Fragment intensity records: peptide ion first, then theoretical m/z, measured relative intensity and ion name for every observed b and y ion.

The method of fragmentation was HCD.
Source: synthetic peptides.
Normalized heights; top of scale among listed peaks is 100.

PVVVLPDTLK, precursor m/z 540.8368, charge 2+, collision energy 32
m/z 147.113 intensiteit 16 "y1" / m/z 197.128 intensiteit 69 "b2" / m/z 260.197 intensiteit 9 "y2" / m/z 296.197 intensiteit 14 "b3" / m/z 785.477 intensiteit 42 "y7" / m/z 821.477 intensiteit 6 "b8" / m/z 884.545 intensiteit 100 "y8" / m/z 983.614 intensiteit 22 "y9"

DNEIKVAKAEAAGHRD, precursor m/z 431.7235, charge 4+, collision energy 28
m/z 134.045 intensiteit 83 "y1" / m/z 214.106 intensiteit 27 "y3²⁺" / m/z 230.077 intensiteit 60 "b2" / m/z 242.617 intensiteit 26 "y4²⁺" / m/z 278.135 intensiteit 19 "y5²⁺" / m/z 290.146 intensiteit 14 "y2" / m/z 313.654 intensiteit 27 "y6²⁺" / m/z 318.830 intensiteit 19 "y9³⁺" /
m/z 342.509 intensiteit 21 "y10³⁺" / m/z 359.120 intensiteit 31 "b3" / m/z 375.532 intensiteit 74 "y11³⁺" / m/z 413.694 intensiteit 76 "y8²⁺" / m/z 418.230 intensiteit 56 "y12³⁺" / m/z 455.925 intensiteit 59 "y13³⁺" / m/z 477.741 intensiteit 50 "y9²⁺" / m/z 484.226 intensiteit 100 "y4" /
m/z 498.939 intensiteit 96 "y14³⁺" / m/z 513.260 intensiteit 58 "y10²⁺" / m/z 536.953 intensiteit 41 "y15³⁺" / m/z 555.263 intensiteit 45 "y5" / m/z 562.794 intensiteit 94 "y11²⁺" / m/z 626.300 intensiteit 42 "y6" / m/z 626.841 intensiteit 55 "y12²⁺" / m/z 826.380 intensiteit 23 "y8"

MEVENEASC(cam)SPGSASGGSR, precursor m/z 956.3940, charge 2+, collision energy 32
m/z 175.119 intensiteit 5 "y1" / m/z 261.090 intensiteit 58 "b2" / m/z 360.159 intensiteit 17 "b3" / m/z 376.194 intensiteit 10 "y4" / m/z 463.226 intensiteit 18 "y5" / m/z 489.201 intensiteit 10 "b4" / m/z 534.263 intensiteit 12 "y6" / m/z 603.244 intensiteit 3 "b5" /
m/z 621.295 intensiteit 5 "y7" / m/z 678.317 intensiteit 5 "y8" / m/z 732.287 intensiteit 8 "b6" / m/z 775.369 intensiteit 100 "y9" / m/z 803.324 intensiteit 3 "b7" / m/z 862.401 intensiteit 49 "y10" / m/z 1022.432 intensiteit 42 "y11" / m/z 1109.464 intensiteit 84 "y12" /
m/z 1180.501 intensiteit 71 "y13" / m/z 1309.544 intensiteit 28 "y14" / m/z 1423.587 intensiteit 27 "y15" / m/z 1552.629 intensiteit 18 "y16" / m/z 1651.698 intensiteit 4 "y17"

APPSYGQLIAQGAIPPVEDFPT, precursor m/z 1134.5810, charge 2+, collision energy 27
m/z 217.118 intensiteit 27 "y2" / m/z 364.187 intensiteit 2 "y3" / m/z 701.325 intensiteit 2 "b7" / m/z 804.377 intensiteit 2 "y7" / m/z 814.409 intensiteit 4 "b8" / m/z 901.430 intensiteit 100 "y8" / m/z 927.493 intensiteit 10 "b9" / m/z 998.531 intensiteit 5 "b10" /
m/z 1014.514 intensiteit 3 "y9" / m/z 1126.589 intensiteit 7 "b11" / m/z 1142.573 intensiteit 1 "y11" / m/z 1183.611 intensiteit 3 "b12" / m/z 1254.648 intensiteit 11 "b13" / m/z 1341.668 intensiteit 2 "y13" / m/z 1367.732 intensiteit 55 "b14" / m/z 1464.785 intensiteit 2 "b15"

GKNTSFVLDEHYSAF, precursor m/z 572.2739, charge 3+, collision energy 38
m/z 166.086 intensiteit 100 "y1" / m/z 186.124 intensiteit 24 "b2" / m/z 237.123 intensiteit 9 "y2" / m/z 300.167 intensiteit 10 "b3" / m/z 401.214 intensiteit 5 "b4" / m/z 487.219 intensiteit 1 "y4" / m/z 488.246 intensiteit 5 "b5" / m/z 614.801 intensiteit 5 "b11²⁺" /
m/z 624.278 intensiteit 4 "y5" / m/z 635.315 intensiteit 15 "b6" / m/z 734.383 intensiteit 9 "b7" / m/z 753.320 intensiteit 2 "y6" / m/z 868.347 intensiteit 6 "y7" / m/z 962.494 intensiteit 2 "b9" / m/z 981.431 intensiteit 5 "y8" / m/z 1091.537 intensiteit 4 "b10" /
m/z 1228.596 intensiteit 1 "b11"

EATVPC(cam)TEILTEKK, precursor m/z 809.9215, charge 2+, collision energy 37
m/z 147.113 intensiteit 16 "y1" / m/z 201.087 intensiteit 52 "b2" / m/z 275.208 intensiteit 18 "y2" / m/z 302.135 intensiteit 56 "b3" / m/z 404.250 intensiteit 5 "y3" / m/z 505.298 intensiteit 22 "y4" / m/z 609.824 intensiteit 23 "y10²⁺" / m/z 618.382 intensiteit 29 "y5" /
m/z 731.466 intensiteit 14 "y6" / m/z 860.509 intensiteit 4 "y7" / m/z 961.556 intensiteit 23 "y8" / m/z 1121.587 intensiteit 15 "y9" / m/z 1218.640 intensiteit 100 "y10"

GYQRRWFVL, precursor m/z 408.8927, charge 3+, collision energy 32
m/z 132.102 intensiteit 100 "y1" / m/z 221.092 intensiteit 3 "b2" / m/z 331.180 intensiteit 35 "b5²⁺" / m/z 424.220 intensiteit 19 "b6²⁺" / m/z 497.754 intensiteit 49 "b7²⁺" / m/z 502.793 intensiteit 4 "y7²⁺" / m/z 547.288 intensiteit 5 "b8²⁺" / m/z 661.353 intensiteit 5 "b5" /
m/z 720.419 intensiteit 17 "y5" / m/z 994.501 intensiteit 5 "b7"

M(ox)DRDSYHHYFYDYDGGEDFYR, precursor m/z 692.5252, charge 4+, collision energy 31
m/z 175.119 intensiteit 21 "y1" / m/z 243.129 intensiteit 4 "y3²⁺" / m/z 338.182 intensiteit 23 "y2" / m/z 456.852 intensiteit 3 "b10³⁺" / m/z 461.180 intensiteit 3 "b7²⁺" / m/z 485.251 intensiteit 38 "y3" / m/z 529.709 intensiteit 28 "b8²⁺" / m/z 534.198 intensiteit 3 "b4" /
m/z 549.549 intensiteit 20 "b12³⁺" / m/z 600.278 intensiteit 78 "y4" / m/z 611.241 intensiteit 39 "b9²⁺" / m/z 642.246 intensiteit 4 "b14³⁺" / m/z 684.775 intensiteit 38 "b10²⁺" / m/z 729.320 intensiteit 25 "y5" / m/z 766.307 intensiteit 16 "b11²⁺" / m/z 784.293 intensiteit 5 "b6" /
m/z 786.342 intensiteit 23 "y6" / m/z 823.820 intensiteit 100 "b12²⁺" / m/z 843.363 intensiteit 51 "y7" / m/z 905.352 intensiteit 6 "b13²⁺" / m/z 921.352 intensiteit 21 "b7" / m/z 958.390 intensiteit 27 "y8" / m/z 962.865 intensiteit 9 "b14²⁺" / m/z 991.376 intensiteit 3 "b15²⁺" /
m/z 1058.411 intensiteit 7 "b8"

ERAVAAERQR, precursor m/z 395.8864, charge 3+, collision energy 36
m/z 175.119 intensiteit 100 "y1" / m/z 230.143 intensiteit 8 "y3²⁺" / m/z 286.151 intensiteit 11 "b2" / m/z 303.178 intensiteit 13 "y2" / m/z 357.188 intensiteit 8 "b3" / m/z 365.701 intensiteit 12 "y6²⁺" / m/z 415.236 intensiteit 11 "y7²⁺" / m/z 442.241 intensiteit 8 "b8²⁺" /
m/z 450.754 intensiteit 30 "y8²⁺" / m/z 456.257 intensiteit 23 "b4" / m/z 527.294 intensiteit 11 "b5" / m/z 598.331 intensiteit 10 "b6"

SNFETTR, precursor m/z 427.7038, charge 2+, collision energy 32
m/z 175.119 intensiteit 45 "y1" / m/z 202.082 intensiteit 53 "b2" / m/z 276.167 intensiteit 14 "y2" / m/z 377.214 intensiteit 88 "y3" / m/z 506.257 intensiteit 63 "y4" / m/z 653.325 intensiteit 100 "y5"

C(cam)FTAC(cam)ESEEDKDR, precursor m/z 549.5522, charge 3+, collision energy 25
m/z 175.119 intensiteit 3 "y1" / m/z 209.624 intensiteit 2 "y3²⁺" / m/z 267.138 intensiteit 1 "y4²⁺" / m/z 290.146 intensiteit 1 "y2" / m/z 308.106 intensiteit 13 "b2" / m/z 331.659 intensiteit 1 "y5²⁺" / m/z 396.180 intensiteit 1 "y6²⁺" / m/z 409.154 intensiteit 5 "b3" /
m/z 418.241 intensiteit 2 "y3" / m/z 439.696 intensiteit 5 "y7²⁺" / m/z 480.191 intensiteit 1 "b4" / m/z 504.217 intensiteit 3 "y8²⁺" / m/z 533.268 intensiteit 2 "y4" / m/z 584.233 intensiteit 20 "y9²⁺" / m/z 619.751 intensiteit 27 "y10²⁺" / m/z 640.222 intensiteit 1 "b5" /
m/z 662.310 intensiteit 3 "y5" / m/z 670.275 intensiteit 100 "y11²⁺" / m/z 736.769 intensiteit 1 "b12²⁺" / m/z 743.809 intensiteit 12 "y12²⁺" / m/z 769.264 intensiteit 1 "b6" / m/z 791.353 intensiteit 2 "y6" / m/z 878.385 intensiteit 3 "y7" / m/z 1007.428 intensiteit 2 "y8" /
m/z 1167.458 intensiteit 1 "y9"